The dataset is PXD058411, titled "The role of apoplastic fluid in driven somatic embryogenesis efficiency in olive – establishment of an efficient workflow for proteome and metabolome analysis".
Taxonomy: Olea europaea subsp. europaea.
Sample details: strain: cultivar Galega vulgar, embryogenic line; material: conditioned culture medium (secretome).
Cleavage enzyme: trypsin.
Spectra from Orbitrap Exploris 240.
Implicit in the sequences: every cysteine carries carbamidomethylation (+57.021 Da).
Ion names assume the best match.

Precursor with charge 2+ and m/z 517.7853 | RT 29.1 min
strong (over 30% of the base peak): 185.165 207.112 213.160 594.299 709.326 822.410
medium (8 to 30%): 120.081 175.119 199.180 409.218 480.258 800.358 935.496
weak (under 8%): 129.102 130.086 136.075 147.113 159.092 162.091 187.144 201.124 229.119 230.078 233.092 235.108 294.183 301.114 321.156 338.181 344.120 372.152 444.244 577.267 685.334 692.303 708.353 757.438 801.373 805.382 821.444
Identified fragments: 822.410 is y7, 185.165 is a2, 709.326 is y6, 207.112 is int(AY-CO), 213.160 is b2, 594.299 is y5, 935.496 is y8, 175.119 is y1, 480.258 is y4, 409.218 is y3, 136.075 is imm(Y), 235.108 is int(AY), 230.078 is int(DN), 321.156 is y2-NH3, 577.267 is y5-NH3, 229.119 is int(LD), 692.303 is y6-NH3, 338.181 is y2, 201.124 is int(LD-CO), 805.382 is y7-NH3, 372.152 is int(DNAA), 301.114 is int(DNA)
Shortlist:
1. VLLDNAAYR (high)
PTMs: none | Molecular formula: C46H75N13O14 | Calculated monoisotopic mass: 1033.5556 Da | Mass error: +0.4 ppm | Matched intensity: 82% | Bonds covered: 8 of 8 | Observed mass: 1033.556 Da | Termini: one end was not made by the enzyme | Residues the ladder does not order: none